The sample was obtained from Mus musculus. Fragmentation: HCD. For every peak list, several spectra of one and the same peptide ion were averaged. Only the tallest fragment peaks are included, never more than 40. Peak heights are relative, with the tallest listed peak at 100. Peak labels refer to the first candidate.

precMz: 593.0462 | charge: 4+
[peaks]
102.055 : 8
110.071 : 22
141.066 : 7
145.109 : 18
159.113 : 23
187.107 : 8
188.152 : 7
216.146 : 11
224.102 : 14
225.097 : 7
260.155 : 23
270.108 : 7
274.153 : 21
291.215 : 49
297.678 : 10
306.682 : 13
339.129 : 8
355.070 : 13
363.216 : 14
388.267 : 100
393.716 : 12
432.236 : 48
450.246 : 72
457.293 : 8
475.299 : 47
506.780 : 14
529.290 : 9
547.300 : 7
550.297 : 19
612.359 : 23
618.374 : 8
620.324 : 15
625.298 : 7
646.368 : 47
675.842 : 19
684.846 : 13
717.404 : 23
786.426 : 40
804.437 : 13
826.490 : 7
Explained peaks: y1 +K[+144.1021] at 291.215, y2 +P at 388.267, y3 +S at 475.299, y4 +H at 612.359, y4++ at 306.682, y6 +TL at 826.490, y8++ +GE at 506.780, y9++ +S at 550.297, b1 +[+144.1021]-A at 216.146, b2 +F at 363.216, b3 +S at 450.246, b4 +P at 547.300, b5 +V at 646.368, b6 +A at 717.404, b7 +S at 804.437, y3-H2O at 457.293, y4-H2O++ at 297.678, y11-H3PO4++ at 620.324, y12-H3PO4++ at 684.846, b3-H2O at 432.236, b4-H2O at 529.290, b7-H2O at 786.426, a1 at 188.152, a5 at 618.374, internal-SV-CO at 159.113, internal-SV at 187.107, internal-HS at 225.097, E immonium at 102.055, H immonium at 110.071, cleaved tag at 145.109
Proposed peptide: [+144.1021]-AFSPVASVES[+79.9663]ASGETLHSPK[+144.1021] (high) or [+144.1021]-AFSPVASVESAS[+79.9663]GETLHSPK[+144.1021] (very low)
Modifications: an iTRAQ 4-plex tag on the N-terminus, phosphorylation on S10 and an iTRAQ 4-plex tag on K20
Bonds covered: 14 of 19
Protein: Alpha-2-HS-glycoprotein (Ahsg, P29699)
Location: 303-322